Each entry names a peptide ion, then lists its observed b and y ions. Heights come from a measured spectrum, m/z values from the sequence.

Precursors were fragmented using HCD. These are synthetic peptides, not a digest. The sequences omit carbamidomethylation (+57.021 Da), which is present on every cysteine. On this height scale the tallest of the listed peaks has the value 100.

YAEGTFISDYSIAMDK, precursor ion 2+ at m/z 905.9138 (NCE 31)
- [147.113, 16] (y1+)
- [235.108, 49] (b2+)
- [262.140, 18] (y2+)
- [364.150, 7] (b3+)
- [393.180, 19] (y3+)
- [421.172, 4] (b4+)
- [464.217, 45] (y4+)
- [522.219, 4] (b5+)
- [577.301, 16] (y5+)
- [664.333, 19] (y6+)
- [827.397, 24] (y7+)
- [942.424, 19] (y8+)
- [1029.456, 100] (y9+)
- [1142.540, 43] (y10+)
- [1289.608, 42] (y11+)
- [1390.656, 5] (y12+)
- [1447.677, 28] (y13+)

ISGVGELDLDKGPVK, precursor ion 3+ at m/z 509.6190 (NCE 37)
- [147.113, 87] (y1+)
- [201.123, 89] (b2+)
- [246.181, 8] (y2+)
- [258.145, 21] (b3+)
- [343.234, 20] (y3+)
- [378.734, 20] (y7++)
- [400.255, 100] (y4+)
- [492.790, 37] (y9++)
- [528.350, 70] (y5+)
- [585.822, 68] (y11++)
- [635.356, 21] (y12++)
- [643.377, 46] (y6+)
- [663.867, 27] (y13++)
- [707.383, 29] (y14++)
- [756.461, 52] (y7+)
- [871.488, 96] (y8+)
- [984.572, 63] (y9+)
- [1113.615, 16] (y10+)
- [1170.636, 64] (y11+)

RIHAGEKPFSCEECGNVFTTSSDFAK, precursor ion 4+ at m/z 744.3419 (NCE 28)
- [147.113, 10] (y1+)
- [365.218, 9] (y3+)
- [407.251, 4] (b3+)
- [480.245, 7] (y4+)
- [514.577, 6] (b13+++)
- [567.277, 11] (y5+)
- [567.921, 6] (b14+++)
- [624.942, 10] (b16+++)
- [642.319, 13] (b11++)
- [654.309, 30] (y6+)
- [657.965, 20] (b17+++)
- [664.353, 7] (b6+)
- [706.841, 27] (b12++)
- [755.357, 38] (y7+)
- [771.362, 33] (b13++)
- [792.448, 13] (b7+)
- [851.377, 14] (b14++)
- [856.405, 70] (y8+)
- [879.888, 22] (b15++)
- [936.909, 100] (b16++)
- [986.444, 48] (b17++)
- [1003.473, 61] (y9+)
- [1059.978, 6] (b18++)
- [1102.542, 8] (y10+)